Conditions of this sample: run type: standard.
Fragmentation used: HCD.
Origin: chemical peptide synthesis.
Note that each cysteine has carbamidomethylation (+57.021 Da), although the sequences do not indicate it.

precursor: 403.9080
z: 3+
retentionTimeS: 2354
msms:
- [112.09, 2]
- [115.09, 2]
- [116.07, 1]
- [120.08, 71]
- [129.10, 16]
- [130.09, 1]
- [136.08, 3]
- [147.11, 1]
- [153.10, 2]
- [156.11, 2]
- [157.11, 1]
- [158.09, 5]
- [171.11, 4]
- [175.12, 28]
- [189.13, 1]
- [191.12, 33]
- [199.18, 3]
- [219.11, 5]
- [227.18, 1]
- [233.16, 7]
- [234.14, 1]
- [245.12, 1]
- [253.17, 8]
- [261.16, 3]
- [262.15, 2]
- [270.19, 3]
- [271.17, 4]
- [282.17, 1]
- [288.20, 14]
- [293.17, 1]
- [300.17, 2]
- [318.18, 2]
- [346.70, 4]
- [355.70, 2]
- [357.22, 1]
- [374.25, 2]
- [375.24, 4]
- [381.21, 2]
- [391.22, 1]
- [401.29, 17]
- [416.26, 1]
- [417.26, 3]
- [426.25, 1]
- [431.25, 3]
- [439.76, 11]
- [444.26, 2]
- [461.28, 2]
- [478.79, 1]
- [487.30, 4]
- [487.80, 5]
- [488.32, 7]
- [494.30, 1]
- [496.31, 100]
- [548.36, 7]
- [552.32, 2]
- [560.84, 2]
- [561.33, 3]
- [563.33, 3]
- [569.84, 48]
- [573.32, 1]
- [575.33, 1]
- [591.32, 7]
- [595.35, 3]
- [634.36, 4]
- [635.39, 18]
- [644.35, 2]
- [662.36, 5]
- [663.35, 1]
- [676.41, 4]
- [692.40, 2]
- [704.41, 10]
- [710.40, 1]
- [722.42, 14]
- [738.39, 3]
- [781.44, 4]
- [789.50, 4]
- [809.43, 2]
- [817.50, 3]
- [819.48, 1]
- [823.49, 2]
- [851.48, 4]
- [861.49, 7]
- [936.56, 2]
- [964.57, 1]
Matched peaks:
| m/z | ion |
|---|---|
| 112.09 | imm. R-NH3 |
| 120.08 | imm. F |
| 157.11 | y(1)-H2O+ |
| 158.09 | y(1)-NH3+ |
| 175.12 | y(1)+ |
| 191.12 | a(2)+ |
| 199.18 | internal LI-CO |
| 219.11 | b(2)+ |
| 227.18 | internal LI |
| 233.16 | internal FI-CO |
| 261.16 | internal FI |
| 270.19 | y(2)-H2O+ |
| 271.17 | y(2)-NH3+ |
| 288.20 | y(2)+ |
| 357.22 | internal IRS |
| 401.29 | y(3)+ |
| 417.26 | internal FIR |
| 431.25 | y(7)-NH3++ |
| 439.76 | y(7)++ |
| 444.26 | internal IRSS |
| 487.30 | y(8)-H2O++ |
| 487.80 | y(8)-NH3++ |
| 496.31 | y(8)++ |
| 548.36 | y(4)+ |
| 560.84 | y(9)-H2O++ |
| 561.33 | y(9)-NH3++ |
| 569.84 | y(9)++ |
| 575.33 | b(5)+ |
| 634.36 | a(6)+ |
| 635.39 | y(5)+ |
| 644.35 | b(6)-H2O+ |
| 662.36 | b(6)+ |
| 704.41 | y(6)-H2O+ |
| 722.42 | y(6)+ |
| 781.44 | a(7)+ |
| 809.43 | b(7)+ |
| 861.49 | y(7)-NH3+ |
Proposed peptides:
- AFIRSSFLIR | secure, 99%
Modifications: none
Chemical formula: C57H92N16O13
Mass error: -0.7 ppm
Matched intensity: 78%
Backbone bonds with an ion: 9 of 9
Neutral mass: 1208.702 Da
Order not fixed by the main ion series: none